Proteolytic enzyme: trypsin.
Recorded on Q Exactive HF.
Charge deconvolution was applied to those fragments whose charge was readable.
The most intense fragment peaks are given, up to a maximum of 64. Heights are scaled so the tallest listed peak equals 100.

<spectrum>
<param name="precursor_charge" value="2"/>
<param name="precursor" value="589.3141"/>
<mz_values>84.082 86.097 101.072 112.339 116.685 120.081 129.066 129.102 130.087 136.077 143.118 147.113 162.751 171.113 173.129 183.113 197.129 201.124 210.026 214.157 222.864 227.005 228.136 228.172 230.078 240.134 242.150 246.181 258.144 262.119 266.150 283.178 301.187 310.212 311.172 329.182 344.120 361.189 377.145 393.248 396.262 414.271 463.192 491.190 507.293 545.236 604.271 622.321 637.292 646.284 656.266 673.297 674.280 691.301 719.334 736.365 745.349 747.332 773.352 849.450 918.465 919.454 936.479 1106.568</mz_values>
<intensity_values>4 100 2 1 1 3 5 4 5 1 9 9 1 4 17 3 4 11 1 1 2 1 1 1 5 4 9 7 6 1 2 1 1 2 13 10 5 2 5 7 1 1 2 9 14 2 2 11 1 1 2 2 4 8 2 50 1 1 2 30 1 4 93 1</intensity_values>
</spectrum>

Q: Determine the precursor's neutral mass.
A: 1176.614 Da = 2 × (m/z − 1.00728).

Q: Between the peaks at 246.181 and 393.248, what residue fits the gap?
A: The spacing of 147.067 matches phenylalanine (F), whose residue mass is 147.068.

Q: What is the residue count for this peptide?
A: The peptide has 11 residues.

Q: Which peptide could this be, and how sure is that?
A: AGISLNDNFVK
Confidence: 0.99

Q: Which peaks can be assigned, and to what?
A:
immonium K-NH3 84.082
immonium L/I 86.097
a(2) 101.072
immonium F 120.081
b(2) 129.066
y(1)-H2O 129.102
y(1)-NH3 130.087
internal GI-CO 143.118
y(1) 147.113
internal GI 171.113
internal IS-CO 173.129
internal IS-H2O 183.113
internal IS 201.124
a(3) 214.157
internal LN 228.136
y(2)-H2O 228.172
internal ND 230.078
internal GIS-H2O 240.134
b(3) 242.150
y(2) 246.181
internal GIS 258.144
internal NF 262.119
a(4) 301.187
b(4)-H2O 311.172
b(4) 329.182
internal NDN 344.120
internal NFV 361.189
internal DNF 377.145
y(3) 393.248
internal NDNF 491.190
y(4) 507.293
y(5) 622.321
y(6)-NH3 719.334
y(6) 736.365
y(7) 849.450
y(8)-H2O 918.465
y(8)-NH3 919.454
y(8) 936.479

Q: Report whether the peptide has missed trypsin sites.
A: Missed cleavages: none.

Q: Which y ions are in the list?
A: y1, y2, y3, y4, y5, y6, y7 and y8.

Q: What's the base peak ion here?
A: Peak m/z 86.097 -> immonium L/I: the immonium ion of leucine or isoleucine.

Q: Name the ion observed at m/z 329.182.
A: m/z 329.182 represents b(4), namely the first 4 residues (AGIS), charge 1+.